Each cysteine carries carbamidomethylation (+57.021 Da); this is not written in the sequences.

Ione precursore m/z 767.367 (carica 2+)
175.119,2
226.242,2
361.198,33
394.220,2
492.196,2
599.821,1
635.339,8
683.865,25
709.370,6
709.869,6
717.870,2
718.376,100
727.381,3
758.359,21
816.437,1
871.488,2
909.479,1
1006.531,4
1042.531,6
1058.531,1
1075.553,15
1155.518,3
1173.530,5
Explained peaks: 175.119 (y1+); 361.198 (y2+); 816.437 (y6+); 1042.531 (y8+); 599.821 (y9++); 635.339 (y10++); 683.865 (y11++); 492.196 (b4+); 1173.530 (b10+); 394.220 (b4-H3PO4+); 1075.553 (b10-H3PO4+); 1155.518 (b10-H2O+); 718.376 (parent-H3PO4++); 758.359 (parent-H2O++)
Matches: {"S[+79.9663]PARPEILNDWR": 0.99}
Formula: C64H101N20O22P | Monoisotopic mass: 1532.7137 Da | Share of listed intensity explained: 89% | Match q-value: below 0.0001 | Measured neutral mass: 1532.719 Da

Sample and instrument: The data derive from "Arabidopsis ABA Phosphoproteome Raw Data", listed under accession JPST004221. This sample is of Arabidopsis thaliana origin. The study tracks how the Arabidopsis phosphoproteome responds to abscisic acid over time in shoots and roots. Two-week-old wild-type Col-0 seedlings were treated with 50 µM ABA for 0, 15, 30 and 90 min, with three independent biological replicates per condition. Proteolysis was carried out with trypsin. Fragment spectra were generated by HCD and measured on Q Exactive.